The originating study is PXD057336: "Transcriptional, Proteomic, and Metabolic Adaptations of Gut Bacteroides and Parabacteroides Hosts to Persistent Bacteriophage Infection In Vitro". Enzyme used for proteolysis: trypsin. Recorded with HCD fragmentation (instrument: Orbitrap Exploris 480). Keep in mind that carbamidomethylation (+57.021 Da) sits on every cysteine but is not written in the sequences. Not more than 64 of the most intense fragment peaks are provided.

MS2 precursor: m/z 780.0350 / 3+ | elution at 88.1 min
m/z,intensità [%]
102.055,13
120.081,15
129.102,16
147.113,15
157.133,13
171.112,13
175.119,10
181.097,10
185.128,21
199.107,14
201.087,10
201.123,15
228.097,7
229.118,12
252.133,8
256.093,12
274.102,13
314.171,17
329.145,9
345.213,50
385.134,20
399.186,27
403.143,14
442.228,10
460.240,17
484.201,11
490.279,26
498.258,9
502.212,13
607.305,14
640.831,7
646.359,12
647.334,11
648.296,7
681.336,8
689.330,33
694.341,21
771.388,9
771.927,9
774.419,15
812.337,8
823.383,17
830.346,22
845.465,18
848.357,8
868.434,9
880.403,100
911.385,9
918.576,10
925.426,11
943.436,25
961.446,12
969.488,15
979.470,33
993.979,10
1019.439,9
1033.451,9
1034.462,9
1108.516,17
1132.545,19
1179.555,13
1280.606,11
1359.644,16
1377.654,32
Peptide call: DGTEVSSATLPTAEVGESFDPTK [99%]
Molecular formula: C99H156N24O41; Theoretical neutral mass: 2337.0860 Da; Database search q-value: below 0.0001; Observed mass: 2337.083 Da; Order taken from the database: D1-T3, S6-T9, P21-T22
Fragment assignments:
  102.055 imm(E)
  120.081 imm(F)
  129.102 y1-H2O
  147.113 y1
  171.112 int(PT-CO)
  181.097 int(PT-H2O)
  199.107 int(PT)
  201.087 int(AE)
  201.123 int(EV-CO)
  229.118 int(EV)
  256.093 b3-H2O
  274.102 b3
  345.213 y3
  385.134 b4-H2O
  399.186 int(PTAE)
  403.143 b4
  442.228 y4-H2O
  460.240 y4
  484.201 b5-H2O
  498.258 int(PTAEV)
  502.212 b5
  607.305 y5
  689.330 y13^2+
  694.341 y6
  823.383 y7
  830.346 b9-H2O
  848.357 b9
  880.403 y8
  943.436 b10-H2O
  961.446 b10
  979.470 y9
  1108.516 y10
  1179.555 y11
  1280.606 y12
  1377.654 y13